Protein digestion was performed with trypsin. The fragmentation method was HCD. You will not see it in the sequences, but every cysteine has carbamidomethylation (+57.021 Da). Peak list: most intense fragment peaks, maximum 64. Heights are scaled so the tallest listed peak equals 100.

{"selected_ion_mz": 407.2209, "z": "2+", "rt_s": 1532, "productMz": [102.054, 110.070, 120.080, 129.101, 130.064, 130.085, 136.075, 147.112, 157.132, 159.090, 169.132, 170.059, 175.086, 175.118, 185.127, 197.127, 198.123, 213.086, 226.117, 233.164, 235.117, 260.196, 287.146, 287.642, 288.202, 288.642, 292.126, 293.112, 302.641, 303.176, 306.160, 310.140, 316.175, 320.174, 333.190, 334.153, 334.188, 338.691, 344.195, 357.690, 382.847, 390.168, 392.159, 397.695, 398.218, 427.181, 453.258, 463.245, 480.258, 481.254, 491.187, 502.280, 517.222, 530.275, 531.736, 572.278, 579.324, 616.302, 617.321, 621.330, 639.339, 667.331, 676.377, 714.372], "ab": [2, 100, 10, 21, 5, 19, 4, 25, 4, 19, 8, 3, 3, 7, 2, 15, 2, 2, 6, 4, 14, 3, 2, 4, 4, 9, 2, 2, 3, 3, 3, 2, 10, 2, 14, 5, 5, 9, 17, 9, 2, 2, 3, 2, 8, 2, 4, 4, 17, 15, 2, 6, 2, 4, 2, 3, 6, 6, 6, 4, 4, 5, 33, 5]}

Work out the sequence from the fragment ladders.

For the precursor at m/z 407.2209 in charge state 2+, the neutral mass is 812.427 Da.

y ladder as read from the C-terminus, with water plus a proton (19.018) as the base:
y1 147.112: +128.094 = K
y2 333.190: +186.078 = W
y3 480.258: +147.068 = F
y4 579.324: +99.066 = V
y5 676.377: +97.053 = P
From: last y ion; to: whole peptide (MH+); difference: 137.06 = H

b-ion series, N-terminus onward, starting at 1.007 (a proton):
b2 235.117: +234.110 = tentatively A + Y, or F + S, or H + P, order unknown
b3 334.188: +99.071 = V
b4 481.254: +147.066 = F
b5 667.331: +186.077 = W
Step from the last b ion to MH+ less water: 128.09 = K

This spectrum was matched to HPVFWK, which has a computed mass of 812.433 Da.

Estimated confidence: 95%
Annotated peaks:
110.070	H immonium
120.080	F immonium
129.101	y1-H2O
130.085	y1-NH3
147.112	y1
159.090	W immonium
169.132	PV-CO internal
197.127	PV internal
235.117	b2
306.160	FW-CO internal
316.175	b3-H2O
333.190	y2
334.153	FW internal
334.188	b3
338.691	y5++
344.195	PVF internal
398.218	parent-H2O++
453.258	a4
463.245	b4-H2O
480.258	y3
481.254	b4
530.275	PVFW internal
579.324	y4
639.339	a5
667.331	b5
676.377	y5